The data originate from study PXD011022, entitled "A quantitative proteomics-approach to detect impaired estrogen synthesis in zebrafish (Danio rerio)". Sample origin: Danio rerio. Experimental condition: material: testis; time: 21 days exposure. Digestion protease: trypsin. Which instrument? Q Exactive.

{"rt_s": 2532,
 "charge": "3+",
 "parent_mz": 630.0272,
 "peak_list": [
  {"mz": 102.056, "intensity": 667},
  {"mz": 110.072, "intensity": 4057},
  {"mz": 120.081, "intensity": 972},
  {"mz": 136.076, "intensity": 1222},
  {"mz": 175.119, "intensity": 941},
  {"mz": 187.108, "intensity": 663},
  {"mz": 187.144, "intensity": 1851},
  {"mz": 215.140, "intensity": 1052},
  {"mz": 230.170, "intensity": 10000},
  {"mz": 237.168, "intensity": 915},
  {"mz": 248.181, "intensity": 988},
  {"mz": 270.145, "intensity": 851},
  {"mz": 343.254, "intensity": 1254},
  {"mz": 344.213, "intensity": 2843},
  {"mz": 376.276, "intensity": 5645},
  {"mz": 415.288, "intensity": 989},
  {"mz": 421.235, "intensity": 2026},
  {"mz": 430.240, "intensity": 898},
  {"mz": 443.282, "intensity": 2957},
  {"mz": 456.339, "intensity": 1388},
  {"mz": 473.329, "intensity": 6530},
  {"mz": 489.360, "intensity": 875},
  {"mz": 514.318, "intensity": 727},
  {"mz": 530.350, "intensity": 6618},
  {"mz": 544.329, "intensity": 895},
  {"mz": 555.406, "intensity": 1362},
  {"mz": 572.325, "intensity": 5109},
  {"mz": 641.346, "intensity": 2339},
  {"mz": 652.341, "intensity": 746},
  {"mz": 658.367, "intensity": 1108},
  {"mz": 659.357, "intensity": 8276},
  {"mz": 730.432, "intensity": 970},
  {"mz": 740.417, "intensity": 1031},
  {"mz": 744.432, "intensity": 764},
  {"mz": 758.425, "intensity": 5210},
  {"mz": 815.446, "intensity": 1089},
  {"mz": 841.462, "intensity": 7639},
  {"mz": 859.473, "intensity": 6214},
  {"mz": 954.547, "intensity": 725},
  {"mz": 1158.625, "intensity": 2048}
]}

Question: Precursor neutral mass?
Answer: Computed: 1887.060 Da. Method: (m/z − 1.00728) × 3.

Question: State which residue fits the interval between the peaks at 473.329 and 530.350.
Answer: Difference 57.021, in line with glycine (G) (residue mass 57.021).

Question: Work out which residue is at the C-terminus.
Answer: K, that is, lysine.

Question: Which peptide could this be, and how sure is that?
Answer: (tmt)-NVESVTIADVTGPK(tmt)
Estimated probability: 0.99

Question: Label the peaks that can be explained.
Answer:
- y1, 376.276
- y2, 473.329
- y2(2+), 237.168
- y3, 530.350
- b1, 344.213
- b2, 443.282
- b3, 572.325
- b4, 659.357
- b5, 758.425
- b6, 859.473
- b9, 1158.625
- b4-H2O, 641.346
- b5-H2O, 740.417
- b6-H2O, 841.462
- b7-H2O, 954.547
- a2, 415.288
- a3, 544.329
- a5, 730.432
- int. SV, 187.108
- int. TI-CO, 187.144
- int. TI, 215.140
- Imm-E, 102.056
- cleaved tag, 230.170

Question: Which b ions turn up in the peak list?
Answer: b1, b2, b3, b4, b5, b6 and b9.

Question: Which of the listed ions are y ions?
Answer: y1, y2 and y3.